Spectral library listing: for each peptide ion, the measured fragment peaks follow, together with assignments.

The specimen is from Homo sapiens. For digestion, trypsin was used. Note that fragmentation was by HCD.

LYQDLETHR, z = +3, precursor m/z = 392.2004
x=110.072 y=16 (imm. H)
x=119.049 y=3
x=120.081 y=7
x=129.102 y=7
x=130.086 y=5
x=136.076 y=100 (imm. Y)
x=143.118 y=3
x=144.063 y=58
x=147.044 y=4
x=147.113 y=12
x=149.024 y=46
x=167.034 y=7
x=175.119 y=33 (y(1))
x=181.061 y=5
x=181.097 y=15
x=184.017 y=6
x=198.088 y=3
x=201.124 y=7
x=207.117 y=5 (y(3)++)
x=217.134 y=22
x=226.082 y=6
x=227.066 y=4
x=243.134 y=3 (LE internal)
x=244.093 y=9 (QD internal)
x=245.129 y=14
x=249.160 y=46 (a(2))
x=262.634 y=6 (y(4)-H2O++)
x=264.629 y=7
x=275.103 y=6
x=277.156 y=6 (b(2))
x=292.129 y=10 (YQ internal)
x=294.182 y=15
x=308.002 y=6
x=312.180 y=17 (y(2))
x=328.181 y=7 (y(5)++)
x=340.152 y=4
x=351.535 y=4
x=357.179 y=4 (QDL internal)
x=385.694 y=4 (y(6)++)
x=407.157 y=10 (YQD internal)
x=407.218 y=11
x=413.226 y=49 (y(3))
x=431.713 y=5
x=432.206 y=11
x=440.717 y=38 (y(7)-H2O++)
x=441.212 y=52 (y(7)-NH3++)
x=449.719 y=3 (y(7)++)
x=449.773 y=2
x=463.759 y=8
x=513.736 y=8
x=520.237 y=3 (b(4))
x=524.256 y=8 (y(4)-H2O)
x=528.252 y=9
x=531.255 y=10 (y(8)++)
x=537.281 y=3
x=540.287 y=2
x=542.269 y=34 (y(4))
x=655.353 y=28 (y(5))
x=714.353 y=7
x=752.368 y=5 (y(6)-H2O)
x=753.360 y=3 (y(6)-NH3)
x=770.379 y=52 (y(6))
x=881.413 y=7 (y(7)-NH3)
x=898.436 y=5 (y(7))
Reliability: firm, 99%